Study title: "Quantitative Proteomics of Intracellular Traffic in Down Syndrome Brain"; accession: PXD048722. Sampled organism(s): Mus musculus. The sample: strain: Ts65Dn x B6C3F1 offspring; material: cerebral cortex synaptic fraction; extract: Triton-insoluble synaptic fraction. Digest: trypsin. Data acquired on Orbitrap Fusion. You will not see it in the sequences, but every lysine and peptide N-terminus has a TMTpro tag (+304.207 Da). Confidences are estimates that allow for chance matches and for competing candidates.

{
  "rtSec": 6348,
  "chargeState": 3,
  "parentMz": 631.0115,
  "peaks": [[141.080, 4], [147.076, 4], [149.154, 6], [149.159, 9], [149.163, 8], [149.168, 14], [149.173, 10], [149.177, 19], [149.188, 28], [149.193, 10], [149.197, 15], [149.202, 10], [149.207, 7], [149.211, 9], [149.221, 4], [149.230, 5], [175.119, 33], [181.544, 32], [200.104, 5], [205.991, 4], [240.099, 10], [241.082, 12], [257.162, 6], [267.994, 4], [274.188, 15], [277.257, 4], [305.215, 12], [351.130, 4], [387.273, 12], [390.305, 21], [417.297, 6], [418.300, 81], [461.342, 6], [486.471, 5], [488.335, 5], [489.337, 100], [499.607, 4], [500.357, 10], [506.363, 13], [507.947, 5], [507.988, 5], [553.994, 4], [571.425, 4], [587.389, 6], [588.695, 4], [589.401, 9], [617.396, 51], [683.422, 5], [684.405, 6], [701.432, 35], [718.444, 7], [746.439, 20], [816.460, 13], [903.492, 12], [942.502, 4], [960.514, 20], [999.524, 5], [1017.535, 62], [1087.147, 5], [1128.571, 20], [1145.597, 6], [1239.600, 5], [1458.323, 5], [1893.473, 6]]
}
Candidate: LAQEQGGSDNSLLVR (0.99)
Mods: only the fixed ones
Calculated monoisotopic mass: 1890.0131 Da
Error: -0.3 ppm
Bonds covered: 14 of 14
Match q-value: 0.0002
Source protein: Vacuolar protein sorting-associated protein 51 homolog (Vps51, Q3UVL4)
Fragment matches:
ion	m/z
y1	175.12
AQ internal	200.10
y2-NH3	257.16
y2	274.19
cleaved tag	305.22
y3	387.27
a1	390.31
b1	418.30
a2	461.34
b2	489.34
y4	500.36
y5	587.39
a3	589.40
b3	617.40
y6-H2O	683.42
y6-NH3	684.41
y6	701.43
a4	718.44
b4	746.44
y7	816.46
y8	903.49
y9-H2O	942.50
y9	960.51
y10-H2O	999.52
y10	1017.54
y11-NH3	1128.57
y11	1145.60